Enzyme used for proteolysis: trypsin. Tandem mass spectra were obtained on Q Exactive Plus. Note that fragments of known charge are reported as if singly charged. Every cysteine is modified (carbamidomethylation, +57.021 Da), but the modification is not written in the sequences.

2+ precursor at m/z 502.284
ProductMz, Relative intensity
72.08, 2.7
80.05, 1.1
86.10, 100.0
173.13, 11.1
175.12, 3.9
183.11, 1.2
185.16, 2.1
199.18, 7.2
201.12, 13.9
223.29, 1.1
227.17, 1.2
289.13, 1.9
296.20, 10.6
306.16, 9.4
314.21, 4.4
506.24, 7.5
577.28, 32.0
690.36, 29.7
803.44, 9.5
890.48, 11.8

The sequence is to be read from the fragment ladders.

Precursor m/z = 502.284, charge = 2+, neutral mass = 1002.553 Da.

y ions read from the C-terminal end; the starting point is water plus a proton (19.018):
y1 175.12: +156.10 = R
y2 306.16: +131.04 = M
y4 506.24: +200.08 = possibly A + E (order not shown)
y5 577.28: +71.04 = A
y6 690.36: +113.08 = L/I
y7 803.44: +113.08 = L/I
y8 890.48: +87.04 = S
From: last y ion; to: whole peptide (MH+); difference: 113.08 = L/I

For the b series, read from the N-terminus and start from a proton (1.007):
b2 201.12: +200.11 = possibly L/I + S, or T + V (order not shown)
b3 314.21: +113.09 = L/I

Reading, N- to C-terminus: LSLLA[200.08 Da]MR (unresolved stretches are given as masses). I and L are not distinguished.

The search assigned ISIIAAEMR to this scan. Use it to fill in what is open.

AE weighs 200.080, for the gap of 200.08.
Calculated mass 1002.553 Da; observed 1002.553 Da.

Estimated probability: 99%
Fragment assignments: imm. L/I 86.10, a2 173.13, y1 175.12, b2-H2O 183.11, internal II-CO 199.18, b2 201.12, internal II 227.17, y2-NH3 289.13, b3-H2O 296.20, y2 306.16, b3 314.21, y4 506.24, y5 577.28, y6 690.36, y7 803.44, y8 890.48